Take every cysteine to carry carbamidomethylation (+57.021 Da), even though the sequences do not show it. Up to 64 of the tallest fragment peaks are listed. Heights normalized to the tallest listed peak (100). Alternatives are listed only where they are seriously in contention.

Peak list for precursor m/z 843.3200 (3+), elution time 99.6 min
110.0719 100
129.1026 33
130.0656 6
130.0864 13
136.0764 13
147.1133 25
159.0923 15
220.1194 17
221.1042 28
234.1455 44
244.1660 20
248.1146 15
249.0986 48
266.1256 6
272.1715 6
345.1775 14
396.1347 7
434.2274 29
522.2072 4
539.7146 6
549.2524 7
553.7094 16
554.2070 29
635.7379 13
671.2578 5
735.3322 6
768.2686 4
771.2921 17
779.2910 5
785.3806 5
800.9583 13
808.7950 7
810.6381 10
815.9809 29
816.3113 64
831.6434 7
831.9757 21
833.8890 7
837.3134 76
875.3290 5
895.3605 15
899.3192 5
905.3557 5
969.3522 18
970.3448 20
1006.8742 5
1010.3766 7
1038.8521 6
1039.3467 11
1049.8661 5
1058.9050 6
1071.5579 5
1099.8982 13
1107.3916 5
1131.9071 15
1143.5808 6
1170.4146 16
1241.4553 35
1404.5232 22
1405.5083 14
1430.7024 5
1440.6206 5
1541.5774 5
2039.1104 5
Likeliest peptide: QHM[Oxidation]ENEMAHYACDCWDAESK (confidence 98%)
Mods: oxidation on M3; Calculated mass: 2526.9297 Da; From protein: Glycine--tRNA ligase (GARS1, P41250); Position in protein: 431-450; Organism: Homo sapiens
What each peak is:
* 110.0719 = immonium H
* 129.1026 = y(1)-H2O
* 130.0864 = y(1)-NH3
* 136.0764 = immonium Y
* 147.1133 = y(1)
* 159.0923 = immonium W
* 234.1455 = y(2)
* 248.1146 = b(2)-H2O
* 249.0986 = b(2)-NH3
* 266.1256 = b(2)
* 345.1775 = y(3)-H2O
* 396.1347 = b(3)-NH3
* 434.2274 = y(4)
* 549.2524 = y(5)
* 553.7094 = b(9)-H2O^2+
* 554.2070 = b(9)-NH3^2+
* 635.7379 = b(10)-NH3^2+
* 671.2578 = b(11)-NH3^2+
* 735.3322 = y(6)
* 768.2686 = b(6)-NH3
* 771.2921 = y(12)^2+
* 837.3134 = p-H2O^3+
* 895.3605 = y(7)
* 969.3522 = b(8)-H2O
* 970.3448 = b(8)-NH3
* 1010.3766 = y(8)
* 1038.8521 = b(16)-H2O^2+
* 1039.3467 = b(16)-NH3^2+
* 1107.3916 = b(9)-NH3
* 1131.9071 = y(18)^2+
* 1170.4146 = y(9)
* 1241.4553 = y(10)
* 1404.5232 = y(11)
* 1541.5774 = y(12)

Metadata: The biological material was derived from Homo sapiens. Recorded for this sample: material: cells; extract: HLA class I bound peptides (immunoprecipitation); fraction: SCX fraction 2. Peptides were fragmented with HCD.